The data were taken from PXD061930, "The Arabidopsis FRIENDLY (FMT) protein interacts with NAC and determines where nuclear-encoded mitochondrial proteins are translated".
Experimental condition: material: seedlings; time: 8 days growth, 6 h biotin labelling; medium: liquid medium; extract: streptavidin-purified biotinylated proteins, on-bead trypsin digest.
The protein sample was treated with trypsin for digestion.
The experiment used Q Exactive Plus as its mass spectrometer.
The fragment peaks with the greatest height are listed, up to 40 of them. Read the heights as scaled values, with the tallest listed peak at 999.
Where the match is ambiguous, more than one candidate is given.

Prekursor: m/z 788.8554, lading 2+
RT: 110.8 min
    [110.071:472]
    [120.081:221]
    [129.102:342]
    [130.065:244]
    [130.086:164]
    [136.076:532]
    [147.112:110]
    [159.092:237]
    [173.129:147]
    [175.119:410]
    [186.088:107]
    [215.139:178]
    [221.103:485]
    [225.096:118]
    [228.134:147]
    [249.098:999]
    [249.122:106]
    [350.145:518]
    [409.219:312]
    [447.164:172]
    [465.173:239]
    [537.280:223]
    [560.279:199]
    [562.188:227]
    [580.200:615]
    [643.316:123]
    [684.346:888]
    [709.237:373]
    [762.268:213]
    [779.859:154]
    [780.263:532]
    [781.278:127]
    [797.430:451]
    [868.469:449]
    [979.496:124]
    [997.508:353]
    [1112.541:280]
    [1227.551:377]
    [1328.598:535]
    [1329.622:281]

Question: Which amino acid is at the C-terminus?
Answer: That is arginine (R).

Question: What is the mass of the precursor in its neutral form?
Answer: 1575.696 Da, the result of (m/z minus 1.00728) times 2.

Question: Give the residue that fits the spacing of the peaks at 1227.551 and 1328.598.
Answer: That is a gap of 101.047, so it matches threonine (T) (residue mass 101.048).

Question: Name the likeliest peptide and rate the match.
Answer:
1. [-17.0265]-QHTDDEAIFQSFR (0.99)

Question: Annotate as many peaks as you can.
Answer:
Imm-H	110.071
Imm-F	120.081
y1	175.119
a2	221.103
b2	249.098
b3	350.145
y3	409.219
b4-H2O	447.164
b4	465.173
y4	537.280
b5-H2O	562.188
b5	580.200
y5	684.346
b6	709.237
b7-H2O	762.268
prec-H2O++	779.859
y6	797.430
y7	868.469
y8-H2O	979.496
y8	997.508
y9	1112.541
y10	1227.551
y11	1328.598

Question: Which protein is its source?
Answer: Sporulation-specific protein (At1g22060, F4HZS8), residues 1913 to 1925 (other genes whose proteins hold it: 3).

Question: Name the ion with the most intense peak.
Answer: At m/z 249.098: b2, corresponding to the first 2 residues (QH), charge 1+.

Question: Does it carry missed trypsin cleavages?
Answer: Missed cleavages: none.

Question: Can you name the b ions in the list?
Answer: b2, b3, b4, b5 and b6.